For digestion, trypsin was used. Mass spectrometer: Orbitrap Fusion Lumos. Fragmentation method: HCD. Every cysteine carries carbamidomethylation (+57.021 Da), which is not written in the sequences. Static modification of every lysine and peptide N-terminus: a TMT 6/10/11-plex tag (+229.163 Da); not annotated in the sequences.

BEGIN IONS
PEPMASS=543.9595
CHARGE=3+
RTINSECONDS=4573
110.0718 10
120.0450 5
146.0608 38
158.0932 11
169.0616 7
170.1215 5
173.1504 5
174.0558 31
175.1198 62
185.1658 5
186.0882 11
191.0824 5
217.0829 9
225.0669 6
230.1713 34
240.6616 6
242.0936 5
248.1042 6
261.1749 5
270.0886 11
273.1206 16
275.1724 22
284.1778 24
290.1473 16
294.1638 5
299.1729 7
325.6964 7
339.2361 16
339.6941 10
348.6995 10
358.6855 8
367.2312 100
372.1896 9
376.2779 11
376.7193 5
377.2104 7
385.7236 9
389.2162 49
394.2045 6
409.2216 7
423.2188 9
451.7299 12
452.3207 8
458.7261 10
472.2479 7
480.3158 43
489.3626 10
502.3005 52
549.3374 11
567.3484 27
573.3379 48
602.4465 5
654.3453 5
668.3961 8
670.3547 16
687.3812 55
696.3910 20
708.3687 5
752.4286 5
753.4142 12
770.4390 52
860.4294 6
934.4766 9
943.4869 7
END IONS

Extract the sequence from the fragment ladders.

The 3+ precursor ion, m/z 543.9595, has neutral mass 1628.857 Da.

With water plus a proton (19.018) as the starting point, the y ladder from the C-terminus reads:
y1 175.1198: +156.1020 = R
y2 290.1473: +115.0275 = D
y3 389.2162: +99.0689 = V
y4 502.3005: +113.0843 = L/I
y5 573.3379: +71.0374 = A
y6 687.3812: +114.0433 = N
y(n) 934.4766: +247.0954 = unidentified residues
Spacing between the final y ion and MH+: 695.39 = unidentified residues

We read the b series from the N-terminus, starting from a proton (1.007):
b1 367.2312: +366.2239 = H with the terminal +229.16
b2 480.3158: +113.0846 = L/I
b3 567.3484: +87.0326 = S
b4 696.3910: +129.0426 = E
b5 753.4142: +57.0232 = G
b6 943.4869: +190.0727 = W(+3.99)

Spectrum assigned to HLSEGW(kyn)NALVDR (calc. 1628.847 Da). The steps do not tell L from I, so the letters chosen there are not shown by the ladders.

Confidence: 0.90
Fragment assignments:
367.23 b1
175.12 y1
687.38 y6
502.30 y4
389.22 y3
573.34 y5
480.32 b2
230.17 whole tag
567.35 b3
284.18 b3++
275.17 b3-H2O++
696.39 b4
273.12 y2-NH3
339.24 a1
670.35 y6-NH3
290.15 y2
753.41 b5
549.34 b3-H2O
158.09 y1-NH3
186.09 int(NA)
110.07 Imm-H
339.69 b4-H2O++
348.70 b4++
217.08 int(SE)
934.48 y8
372.19 y3-NH3
668.40 a4
452.32 a2
299.17 int(NAL)
943.49 b6
377.21 b5++
472.25 b6++
240.66 b2++
248.10 int(GW(kyn))
860.43 y7-NH3